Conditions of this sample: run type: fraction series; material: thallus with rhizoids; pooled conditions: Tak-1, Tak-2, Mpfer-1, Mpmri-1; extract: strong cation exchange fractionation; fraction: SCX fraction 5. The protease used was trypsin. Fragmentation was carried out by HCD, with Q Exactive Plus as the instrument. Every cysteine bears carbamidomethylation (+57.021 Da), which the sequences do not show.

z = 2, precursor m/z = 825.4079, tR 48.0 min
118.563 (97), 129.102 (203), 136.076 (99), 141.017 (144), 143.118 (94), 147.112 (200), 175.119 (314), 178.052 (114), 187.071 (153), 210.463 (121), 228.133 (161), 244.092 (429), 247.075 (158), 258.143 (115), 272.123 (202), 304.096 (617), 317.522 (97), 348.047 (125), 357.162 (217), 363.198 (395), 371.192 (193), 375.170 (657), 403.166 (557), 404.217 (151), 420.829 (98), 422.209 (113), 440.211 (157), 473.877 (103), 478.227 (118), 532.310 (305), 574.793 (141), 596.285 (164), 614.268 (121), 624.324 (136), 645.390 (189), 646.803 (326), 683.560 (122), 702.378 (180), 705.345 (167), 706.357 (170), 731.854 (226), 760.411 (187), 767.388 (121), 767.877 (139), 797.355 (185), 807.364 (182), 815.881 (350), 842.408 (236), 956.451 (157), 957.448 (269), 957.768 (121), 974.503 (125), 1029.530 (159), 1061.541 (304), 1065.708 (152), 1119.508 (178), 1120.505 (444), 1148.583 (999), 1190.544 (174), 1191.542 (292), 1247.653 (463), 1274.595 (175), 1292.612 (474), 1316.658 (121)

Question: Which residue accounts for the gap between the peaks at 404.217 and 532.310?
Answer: The match is lysine (K): gap 128.093, residue mass 128.095.

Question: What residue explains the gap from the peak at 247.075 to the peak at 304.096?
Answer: A difference of 57.021 is observed; it matches glycine (G), residue mass 57.021.

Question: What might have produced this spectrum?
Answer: MDGVVSSDVDIKEQK (almost certain, 99%)

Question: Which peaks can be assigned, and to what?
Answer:
* 129.102 = y1-18
* 147.112 = y1
* 247.075 = b2
* 258.143 = y2-17
* 272.123 = int(DGV)
* 304.096 = b3
* 371.192 = int(DGVV)
* 375.170 = a4
* 403.166 = b4
* 404.217 = y3
* 532.310 = y4
* 574.793 = y10(2+)
* 624.324 = y11(2+)
* 645.390 = y5
* 702.378 = y13(2+)
* 760.411 = y6
* 974.503 = y8
* 1061.541 = y9
* 1148.583 = y10
* 1247.653 = y11
Further peaks fit a co-eluting peptide: DAGLTAYNHNLDTSR, 2+, precursor 824.39. Ions: y1 175.119, b2 187.071, b3 244.092, y3 363.198, y4 478.227, y7 842.408, y8 956.451